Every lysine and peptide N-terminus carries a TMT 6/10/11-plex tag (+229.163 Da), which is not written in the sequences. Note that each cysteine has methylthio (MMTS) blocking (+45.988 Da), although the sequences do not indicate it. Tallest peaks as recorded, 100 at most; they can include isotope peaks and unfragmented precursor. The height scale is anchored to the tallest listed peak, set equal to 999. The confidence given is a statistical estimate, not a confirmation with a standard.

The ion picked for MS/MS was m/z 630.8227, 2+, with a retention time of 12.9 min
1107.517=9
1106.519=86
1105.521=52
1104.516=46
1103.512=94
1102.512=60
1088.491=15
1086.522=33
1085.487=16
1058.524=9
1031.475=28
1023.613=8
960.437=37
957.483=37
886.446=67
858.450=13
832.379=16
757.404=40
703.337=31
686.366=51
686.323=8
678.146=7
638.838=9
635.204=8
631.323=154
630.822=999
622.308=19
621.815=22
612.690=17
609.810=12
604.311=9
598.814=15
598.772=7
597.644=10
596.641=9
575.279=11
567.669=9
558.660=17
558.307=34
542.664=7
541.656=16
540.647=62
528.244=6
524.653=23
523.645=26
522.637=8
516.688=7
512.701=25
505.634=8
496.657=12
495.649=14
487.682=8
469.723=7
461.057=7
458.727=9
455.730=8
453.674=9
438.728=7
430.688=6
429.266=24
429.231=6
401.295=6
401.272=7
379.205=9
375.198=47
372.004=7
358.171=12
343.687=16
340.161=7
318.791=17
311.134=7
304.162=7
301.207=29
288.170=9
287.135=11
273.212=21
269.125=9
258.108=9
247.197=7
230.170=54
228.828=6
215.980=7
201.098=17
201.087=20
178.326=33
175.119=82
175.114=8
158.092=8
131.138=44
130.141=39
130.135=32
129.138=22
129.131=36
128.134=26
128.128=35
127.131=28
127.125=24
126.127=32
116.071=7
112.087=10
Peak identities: [(175.12, "y1"), (304.16, "y2"), (375.20, "y3"), (575.28, "y5"), (703.34, "y6"), (832.38, "y7"), (960.44, "y8"), (301.21, "b1"), (429.27, "b2"), (558.31, "b3"), (686.37, "b4"), (757.40, "b5"), (886.45, "b6"), (957.48, "b7"), (1086.52, "b8"), (158.09, "y1-NH3"), (287.14, "y2-NH3"), (358.17, "y3-NH3"), (273.21, "a1"), (401.27, "a2"), (858.45, "a6"), (1058.52, "a8"), (621.82, "p-H2O++"), (622.31, "p-NH3++"), (630.82, "p++"), (112.09, "immonium R-NH3"), (230.17, "cleaved tag"), (126.13, "reporter ion"), (127.13, "reporter ion"), (127.13, "reporter ion"), (128.13, "reporter ion"), (128.13, "reporter ion"), (129.13, "reporter ion"), (129.14, "reporter ion"), (130.14, "reporter ion"), (130.14, "reporter ion"), (131.14, "reporter ion"), (631.32, "p++ isotope")]
Possible peptides: {"AQQ[+0.9840]QAEAER": "99%"}
Modified residues: deamidation on Q3
Formula: C48[13C]4H86N15[15N]O20
Calculated mass: 1259.6309 Da
Mass error: -0.0 ppm
Share of listed intensity explained: 68%
Bond coverage: 8 of 8
Source protein: Plectin (Plec, Q9QXS1)
Precursor neutral mass: 1259.631 Da
Order taken from the database: none

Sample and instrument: The sample comes from Mus musculus. Sample details: strain: C57BL/6J; material: quadriceps muscle; extract: TiO2 phosphopeptide enrichment (acetyl-lysine flow-through); sex: male; mixed groups: young, aged, aged + Corylin, pooled reference. enzyme=trypsin. Mass spectrometer used: Orbitrap Fusion Lumos.